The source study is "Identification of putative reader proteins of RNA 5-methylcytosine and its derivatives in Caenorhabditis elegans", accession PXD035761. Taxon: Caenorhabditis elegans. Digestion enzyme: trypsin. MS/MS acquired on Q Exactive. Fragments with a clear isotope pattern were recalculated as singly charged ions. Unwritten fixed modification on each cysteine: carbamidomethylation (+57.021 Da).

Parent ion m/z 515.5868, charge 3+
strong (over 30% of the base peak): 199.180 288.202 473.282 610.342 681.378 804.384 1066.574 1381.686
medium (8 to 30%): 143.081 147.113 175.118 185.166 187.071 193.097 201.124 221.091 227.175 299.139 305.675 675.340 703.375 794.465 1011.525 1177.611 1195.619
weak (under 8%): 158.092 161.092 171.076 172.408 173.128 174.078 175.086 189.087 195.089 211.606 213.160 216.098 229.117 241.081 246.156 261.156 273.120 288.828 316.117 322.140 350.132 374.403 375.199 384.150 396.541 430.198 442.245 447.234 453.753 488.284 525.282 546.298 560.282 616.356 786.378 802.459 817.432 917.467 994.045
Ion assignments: int. AA 143.081, y1-NH3 158.092, y1 175.118, int. GE 187.071, a2 193.097, int. HG 195.089, int. SQ 216.098, b2 221.091, int. GSQ 273.120, y6(2+) 305.675, a3 322.140, b3 350.132, y5 473.282, y11-NH3(2+) 525.282, y6 610.342, y7 681.378, y8 794.465, y11 1066.574, y12-H2O 1177.611, y12 1195.619, y14 1381.686
Best hit: YGEEGSQLAHGAAVR
Probability: 0.99
Explained intensity: 45%
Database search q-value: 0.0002
Protein match: Leucine Rich Pentatricopeptide Repeat homolog (lrpr-1, A0ACB0XK33)
Protein positions: 254-268
Species: Caenorhabditis elegans
Measured neutral mass: 1543.739 Da
Order taken from the database: G5-Q7, G11-V14